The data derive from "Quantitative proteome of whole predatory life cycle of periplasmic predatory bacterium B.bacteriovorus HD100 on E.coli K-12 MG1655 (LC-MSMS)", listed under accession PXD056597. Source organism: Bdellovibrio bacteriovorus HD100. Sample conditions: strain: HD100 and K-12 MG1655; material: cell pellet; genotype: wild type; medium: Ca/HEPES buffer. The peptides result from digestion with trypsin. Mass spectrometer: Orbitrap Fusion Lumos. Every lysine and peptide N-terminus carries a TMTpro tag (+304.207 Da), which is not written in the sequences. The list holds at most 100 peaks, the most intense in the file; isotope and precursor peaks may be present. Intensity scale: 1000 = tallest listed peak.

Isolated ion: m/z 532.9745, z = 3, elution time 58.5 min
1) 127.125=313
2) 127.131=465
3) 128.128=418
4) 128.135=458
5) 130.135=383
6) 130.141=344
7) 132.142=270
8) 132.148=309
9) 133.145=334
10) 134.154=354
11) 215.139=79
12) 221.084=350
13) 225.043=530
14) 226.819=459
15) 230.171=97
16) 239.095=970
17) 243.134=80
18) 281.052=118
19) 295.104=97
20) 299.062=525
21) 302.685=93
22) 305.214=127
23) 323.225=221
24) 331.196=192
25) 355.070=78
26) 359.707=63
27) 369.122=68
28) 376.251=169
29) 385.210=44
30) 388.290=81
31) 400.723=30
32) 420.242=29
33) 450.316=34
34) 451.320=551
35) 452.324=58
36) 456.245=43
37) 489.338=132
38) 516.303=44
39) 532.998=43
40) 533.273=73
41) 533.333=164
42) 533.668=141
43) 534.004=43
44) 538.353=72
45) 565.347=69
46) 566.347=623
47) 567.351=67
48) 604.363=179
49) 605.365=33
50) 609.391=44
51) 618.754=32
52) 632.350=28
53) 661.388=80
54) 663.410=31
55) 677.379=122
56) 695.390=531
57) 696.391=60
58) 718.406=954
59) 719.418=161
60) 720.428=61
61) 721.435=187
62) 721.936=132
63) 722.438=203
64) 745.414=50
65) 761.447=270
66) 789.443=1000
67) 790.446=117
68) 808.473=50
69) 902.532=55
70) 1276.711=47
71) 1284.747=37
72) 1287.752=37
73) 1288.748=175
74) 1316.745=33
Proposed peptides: {"ALDGGALEDK": "99%"}
Mass error: +0.1 ppm | From protein: Uncharacterized protein (Bd0094, Q6MRI5) | Position in protein: 25-34 | Species: Bdellovibrio bacteriovorus | Residues whose order the peaks leave open: none
Assigned peaks:
451.320	y1 +K
566.347	y2 +D
695.390	y3 +E
808.473	y4 +L
376.251	b1 +A
489.338	b2 +L
604.363	b3 +D
661.388	b4 +G
718.406	b5 +G
789.443	b6 +A
902.532	b7 +L
677.379	y3-H2O
761.447	a6
215.139	LE-CO internal
243.134	LE internal
305.214	tag ion
127.125	reporter
127.131	reporter
128.128	reporter
128.135	reporter
130.135	reporter
130.141	reporter
132.142	reporter
132.148	reporter
133.145	reporter
134.154	reporter
452.324	y1 isotope
567.351	y2 isotope
605.365	b3 isotope
696.391	y3 isotope
790.446	b6 isotope